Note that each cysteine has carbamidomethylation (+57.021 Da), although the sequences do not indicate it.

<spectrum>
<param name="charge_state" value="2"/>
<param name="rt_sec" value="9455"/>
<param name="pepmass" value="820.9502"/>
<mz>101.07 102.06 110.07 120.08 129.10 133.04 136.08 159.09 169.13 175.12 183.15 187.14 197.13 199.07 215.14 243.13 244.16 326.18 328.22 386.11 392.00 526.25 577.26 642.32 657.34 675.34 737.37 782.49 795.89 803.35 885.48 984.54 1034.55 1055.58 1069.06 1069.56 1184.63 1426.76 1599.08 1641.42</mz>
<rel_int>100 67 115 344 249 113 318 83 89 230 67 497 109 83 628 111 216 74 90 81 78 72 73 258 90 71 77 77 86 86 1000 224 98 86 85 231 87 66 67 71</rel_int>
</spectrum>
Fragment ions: 244.16 y2 +PK | 675.34 y6 | 885.48 y8 +PL | 984.54 y9 +V | 1055.58 y10 +A | 1184.63 y11 +E | 1426.76 y13 +LE | 215.14 b2 +TL | 328.22 b3 +L | 657.34 b6 +EEA | 129.10 y1-H2O | 197.13 b2-H2O | 187.14 a2 | 243.13 int. LE | 642.32 int. PLSCAL | 102.06 immonium E | 133.04 immonium C(cam)
Peptide: TLLEEAVPLSCALPK - high
Formula: C73H125N17O23S | Monoisotopic mass: 1639.8855 Da | Error: +0.2 ppm | Share of listed intensity explained: 60% | Cleavages seen: 8 of 14 | Protein: CAP-Gly domain-containing linker protein 3 (CLIP3, Q96DZ5) | Protein positions: 260-274 | Organism: Homo sapiens | Residues whose order the peaks leave open: T1-L2, P8-L9, S10-L13, P14-K15

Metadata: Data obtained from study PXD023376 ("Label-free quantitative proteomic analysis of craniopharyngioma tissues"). Sample source (organism): Homo sapiens. Conditions of this sample: material: tumor tissue; clinical group: adamantinomatous craniopharyngioma. enzyme=trypsin. Measured on Q Exactive Plus (HCD).